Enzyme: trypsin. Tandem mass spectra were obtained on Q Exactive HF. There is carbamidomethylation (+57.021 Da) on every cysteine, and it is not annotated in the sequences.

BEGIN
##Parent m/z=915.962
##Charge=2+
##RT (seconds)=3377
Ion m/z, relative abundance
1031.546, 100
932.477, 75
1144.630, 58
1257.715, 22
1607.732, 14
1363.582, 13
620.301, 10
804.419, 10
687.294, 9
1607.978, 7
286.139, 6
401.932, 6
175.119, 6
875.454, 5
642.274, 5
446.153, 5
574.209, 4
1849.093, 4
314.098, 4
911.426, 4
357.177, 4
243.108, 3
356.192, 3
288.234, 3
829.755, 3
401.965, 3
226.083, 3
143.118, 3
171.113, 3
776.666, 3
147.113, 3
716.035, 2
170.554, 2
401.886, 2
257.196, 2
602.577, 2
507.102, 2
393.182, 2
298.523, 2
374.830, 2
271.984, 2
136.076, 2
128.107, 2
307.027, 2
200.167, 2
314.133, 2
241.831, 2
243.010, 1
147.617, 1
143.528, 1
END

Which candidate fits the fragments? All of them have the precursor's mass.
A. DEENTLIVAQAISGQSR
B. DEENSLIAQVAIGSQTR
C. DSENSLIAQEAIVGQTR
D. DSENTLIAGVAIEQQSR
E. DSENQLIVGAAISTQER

Which one? E, DSENQLIVGAAISTQER. The number of matched b and y ions is 1 for A, 1 for B, 2 for C, 2 for D and 11 for E.

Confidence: 99%
Peaks accounted for: 175.119 [y1+]; 620.301 [y5+]; 804.419 [y7+]; 875.454 [y8+]; 932.477 [y9+]; 1031.546 [y10+]; 1144.630 [y11+]; 1257.715 [y12+]; 446.153 [b4+]; 574.209 [b5+]; 687.294 [b6+]; 314.098 [b3-H2O+]; 243.108 [NQ internal]; 356.192 [NQL internal]
Probably mixed in: AVDALSDSYGQEWTYK, 2+, precursor 916.92. Ions: 147.113 [y1+]; 171.113 [b2+]; 286.139 [b3+]; 357.177 [b4+]; 911.426 [y7+]; 1363.582 [y11+]